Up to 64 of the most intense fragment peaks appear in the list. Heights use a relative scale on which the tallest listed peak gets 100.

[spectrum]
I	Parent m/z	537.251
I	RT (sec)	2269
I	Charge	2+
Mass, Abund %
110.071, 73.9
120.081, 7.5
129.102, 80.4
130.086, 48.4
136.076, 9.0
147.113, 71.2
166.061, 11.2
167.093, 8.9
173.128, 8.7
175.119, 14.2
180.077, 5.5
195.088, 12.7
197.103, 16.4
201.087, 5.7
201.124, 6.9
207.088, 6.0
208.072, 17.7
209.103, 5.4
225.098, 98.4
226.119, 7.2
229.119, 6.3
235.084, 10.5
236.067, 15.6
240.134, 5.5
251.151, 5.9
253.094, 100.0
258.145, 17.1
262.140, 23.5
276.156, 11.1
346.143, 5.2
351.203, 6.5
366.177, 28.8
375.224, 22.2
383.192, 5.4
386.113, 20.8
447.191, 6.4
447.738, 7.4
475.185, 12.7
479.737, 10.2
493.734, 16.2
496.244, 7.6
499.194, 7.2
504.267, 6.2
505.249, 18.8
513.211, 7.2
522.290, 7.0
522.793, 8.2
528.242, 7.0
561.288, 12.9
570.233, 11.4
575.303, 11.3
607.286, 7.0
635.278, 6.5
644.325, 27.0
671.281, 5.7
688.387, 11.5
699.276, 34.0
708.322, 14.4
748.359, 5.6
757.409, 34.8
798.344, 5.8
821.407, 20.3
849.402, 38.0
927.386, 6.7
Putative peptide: DHLM[+15.9949]GELDK, near certain
Intensity explained: 70% | Bonds covered: 8 of 8 | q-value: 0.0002 | Order not fixed by the main ion series: none
Matched peaks:
mz,ion
110.071,Imm-H
129.102,y1-H2O+
130.086,y1-NH3+
147.113,y1+
201.124,LD-CO internal
225.098,a2+
229.119,LD internal
235.084,b2-H2O+
251.151,HL internal
253.094,b2+
262.140,y2+
366.177,b3+
375.224,y3+
447.191,LM[+15.9949]GE internal
447.738,y8-CH4SO++
479.737,y8++
504.267,y4+
505.249,precursor-CH4SO++
513.211,b4+
528.242,precursor-H2O++
561.288,y5+
570.233,b5+
635.278,b6-CH4SO+
644.325,y6-CH4SO+
671.281,a6+
699.276,b6+
708.322,y6+
748.359,b7-CH4SO+
757.409,y7-CH4SO+
821.407,y7+
927.386,b8+

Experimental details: Protease: trypsin. Fragment spectra were generated by HCD and measured on Orbitrap Exploris 480.